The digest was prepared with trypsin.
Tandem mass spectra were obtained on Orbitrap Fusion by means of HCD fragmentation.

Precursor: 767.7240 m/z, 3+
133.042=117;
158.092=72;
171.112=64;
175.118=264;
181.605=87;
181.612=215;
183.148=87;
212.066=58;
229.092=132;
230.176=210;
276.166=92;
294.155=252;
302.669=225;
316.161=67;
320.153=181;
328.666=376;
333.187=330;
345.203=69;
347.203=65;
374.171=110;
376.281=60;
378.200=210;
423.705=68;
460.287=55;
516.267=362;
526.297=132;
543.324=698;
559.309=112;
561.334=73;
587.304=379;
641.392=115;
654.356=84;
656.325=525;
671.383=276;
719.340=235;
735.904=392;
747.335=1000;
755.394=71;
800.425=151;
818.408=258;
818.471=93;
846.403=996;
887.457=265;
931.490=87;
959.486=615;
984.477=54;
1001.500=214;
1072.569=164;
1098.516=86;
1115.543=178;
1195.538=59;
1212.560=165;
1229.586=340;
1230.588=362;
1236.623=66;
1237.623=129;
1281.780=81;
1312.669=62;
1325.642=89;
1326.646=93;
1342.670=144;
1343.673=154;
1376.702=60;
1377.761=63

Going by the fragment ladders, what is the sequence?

The neutral mass of the precursor (m/z 767.7240, 3+) is 2300.150 Da.

Beginning at water plus a proton (19.018), read the y ions from the C-terminus:
y1 175.118: +156.100 = R
y2 276.166: +101.048 = T
y3 333.187: +57.021 = G
y5 543.324: +210.137 = possibly L/I + P (order not shown)
y6 671.383: +128.059 = Q
y7 800.425: +129.042 = E
y8 887.457: +87.032 = S
y9 1001.500: +114.043 = N
y10 1115.543: +114.043 = N
y11 1229.586: +114.043 = N
y12 1342.670: +113.084 = L/I
Remainder from the last y ion to MH+: 958.49 = an unresolved gap

b-ion series, N-terminus onward, starting at 1.007 (a proton):
b 516.267: +515.260 = an unresolved gap
b 587.304: +71.037 = A
b 747.335: +160.031 = C(+57.02)
b 846.403: +99.068 = V
b 959.486: +113.083 = L/I
b 1072.569: +113.083 = L/I

These singly charged ions give only part of the sequence: (515.260 Da)AC[Carbamidomethyl]VLLNNNSEQ(210.137 Da)GTR. L stands for leucine or isoleucine, which have the same mass.

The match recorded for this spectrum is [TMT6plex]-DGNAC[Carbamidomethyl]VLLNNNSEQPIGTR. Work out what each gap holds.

515.260 = [TMT6plex]-DGN (calculated 515.254)
210.137 = PI (calculated 210.137)
Total: 2300.138 Da calculated, 2300.150 Da from the precursor.

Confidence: near certain
Fragment matches: 133.042 imm. C(cam), 158.092 y1-NH3, 171.112 internal IG, 175.118 y1, 229.092 internal NN, 276.166 y2, 316.161 y3-NH3, 333.187 y3, 516.267 b3, 526.297 y5-NH3, 543.324 y5, 587.304 b4, 654.356 y6-NH3, 671.383 y6, 747.335 b5, 800.425 y7, 818.408 a6, 846.403 b6, 887.457 y8, 931.490 a7, 959.486 b7, 984.477 y9-NH3, 1001.500 y9, 1072.569 b8, 1098.516 y10-NH3, 1115.543 y10, 1212.560 y11-NH3, 1229.586 y11, 1230.588 y11 iso1, 1325.642 y12-NH3, 1326.646 y12-NH3 iso1, 1342.670 y12, 1343.673 y12 iso1